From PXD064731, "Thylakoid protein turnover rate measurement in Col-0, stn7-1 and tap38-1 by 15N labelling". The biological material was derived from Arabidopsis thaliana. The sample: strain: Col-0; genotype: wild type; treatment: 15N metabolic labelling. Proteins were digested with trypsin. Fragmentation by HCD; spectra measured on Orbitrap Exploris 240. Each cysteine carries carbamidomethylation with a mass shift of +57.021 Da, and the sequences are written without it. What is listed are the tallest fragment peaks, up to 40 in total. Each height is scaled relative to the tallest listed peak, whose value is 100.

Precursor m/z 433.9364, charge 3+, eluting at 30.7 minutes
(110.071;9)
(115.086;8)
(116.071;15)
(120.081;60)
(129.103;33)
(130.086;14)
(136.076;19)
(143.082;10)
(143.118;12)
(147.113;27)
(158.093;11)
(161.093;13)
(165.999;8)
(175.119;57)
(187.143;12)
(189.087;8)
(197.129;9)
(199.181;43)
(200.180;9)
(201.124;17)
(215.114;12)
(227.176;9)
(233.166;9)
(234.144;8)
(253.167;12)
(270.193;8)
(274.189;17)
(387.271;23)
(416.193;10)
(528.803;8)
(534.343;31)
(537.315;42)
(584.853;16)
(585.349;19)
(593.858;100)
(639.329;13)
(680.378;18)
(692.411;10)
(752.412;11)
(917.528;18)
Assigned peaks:
175.119: y1
274.189: y2
387.271: y3
534.343: y4
692.411: y6
917.528: y8
537.315: y9^2
593.858: y10^2
227.176: b2
158.093: y1-NH3
528.803: y9-NH3^2
584.853: y10-H2O^2
585.349: y10-NH3^2
199.181: a2
270.193: internal-LR
120.081: imm. F
Candidate sequences:
1. ILRPQGTFIVR - secure, 99%
PTMs: none | Calculated monoisotopic mass: 1298.7823 Da | Mass error: +3.9 ppm | Intensity explained: 60% | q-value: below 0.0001 | Neutral mass: 1298.787 Da | Order not fixed by the main ion series: P4-Q5, G6-T7